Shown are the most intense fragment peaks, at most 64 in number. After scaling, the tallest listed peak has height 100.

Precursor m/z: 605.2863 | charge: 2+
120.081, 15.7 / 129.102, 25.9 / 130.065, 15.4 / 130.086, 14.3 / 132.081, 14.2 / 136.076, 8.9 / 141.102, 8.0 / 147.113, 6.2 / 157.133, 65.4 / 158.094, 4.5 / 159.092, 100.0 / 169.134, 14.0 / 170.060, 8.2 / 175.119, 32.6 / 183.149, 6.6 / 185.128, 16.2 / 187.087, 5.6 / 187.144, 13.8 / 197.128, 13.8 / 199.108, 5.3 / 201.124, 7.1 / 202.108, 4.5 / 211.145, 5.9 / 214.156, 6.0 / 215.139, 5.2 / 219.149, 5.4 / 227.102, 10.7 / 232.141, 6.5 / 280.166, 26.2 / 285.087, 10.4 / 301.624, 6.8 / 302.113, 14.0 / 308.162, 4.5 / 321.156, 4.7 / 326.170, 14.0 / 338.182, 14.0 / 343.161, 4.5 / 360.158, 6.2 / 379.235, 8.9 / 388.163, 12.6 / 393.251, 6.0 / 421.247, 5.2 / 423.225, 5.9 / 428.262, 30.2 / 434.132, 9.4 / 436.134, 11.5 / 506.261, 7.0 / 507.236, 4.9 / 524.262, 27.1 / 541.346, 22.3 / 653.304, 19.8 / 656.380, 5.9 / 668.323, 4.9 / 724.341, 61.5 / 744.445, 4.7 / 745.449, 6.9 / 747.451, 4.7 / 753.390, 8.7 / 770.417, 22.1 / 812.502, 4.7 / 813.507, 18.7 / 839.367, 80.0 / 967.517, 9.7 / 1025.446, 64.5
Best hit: ALWDAEWYR (99%)
Modifications: none; Elemental formula: C58H76N14O15; Residues the ladder does not order: A1-L2
Peak identities:
y1	175.12
y2	338.18
y3	524.26
y4	653.30
y5	724.34
y6	839.37
y7	1025.45
b2	185.13
y1-NH3	158.09
y2-NH3	321.16
y3-NH3	507.24
a2	157.13
int. WD	302.11
imm. Y	136.08
imm. W	159.09

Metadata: Protease used: trypsin. Tandem mass spectra were obtained on Q Exactive HF by means of HCD fragmentation.